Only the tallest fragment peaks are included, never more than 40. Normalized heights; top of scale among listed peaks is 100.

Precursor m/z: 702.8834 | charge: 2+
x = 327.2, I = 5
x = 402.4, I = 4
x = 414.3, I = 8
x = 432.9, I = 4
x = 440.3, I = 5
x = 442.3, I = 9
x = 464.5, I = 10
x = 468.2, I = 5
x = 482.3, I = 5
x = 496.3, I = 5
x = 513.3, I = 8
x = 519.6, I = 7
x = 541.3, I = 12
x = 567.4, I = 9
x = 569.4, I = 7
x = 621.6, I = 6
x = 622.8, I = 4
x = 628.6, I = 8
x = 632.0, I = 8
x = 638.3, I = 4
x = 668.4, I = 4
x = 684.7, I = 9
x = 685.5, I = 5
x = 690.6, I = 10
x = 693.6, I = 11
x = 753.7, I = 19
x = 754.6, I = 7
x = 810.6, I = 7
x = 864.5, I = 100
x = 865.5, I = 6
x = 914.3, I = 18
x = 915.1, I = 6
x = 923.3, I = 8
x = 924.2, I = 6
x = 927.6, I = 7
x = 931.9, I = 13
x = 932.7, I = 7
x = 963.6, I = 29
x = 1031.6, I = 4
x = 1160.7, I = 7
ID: AAEGIVPEHVLNR - 0.99
Modifications: none | Mass error: +0.1 ppm | Share of listed intensity explained: 51% | Backbone bonds with an ion: 5 of 12 | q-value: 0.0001 | Order taken from the database: G4-I5, P7-V10, L11-R13
Fragment annotation: {"y7": 864.5, "y8": 963.6, "b6": 541.3, "precursor-H2O++": 693.6, "b5": 442.3, "y10++": 567.4, "y11++": 632.0, "a6": 513.3, "a5": 414.3, "y7 isotope": 865.5, "y8++": 482.3, "y3": 402.4, "y7++": 432.9}

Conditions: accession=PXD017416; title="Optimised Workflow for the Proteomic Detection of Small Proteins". Sample origin: Bacillus subtilis subsp. subtilis str. 168. Recorded for this sample: strain: 168 trp+; material: cells; extract: trypsin digest; method: LTQ Orbitrap Elite, CID. Proteolysis: trypsin. Fragmented by CID. Fragments were measured at unit resolution, so match them within 0.5 m/z.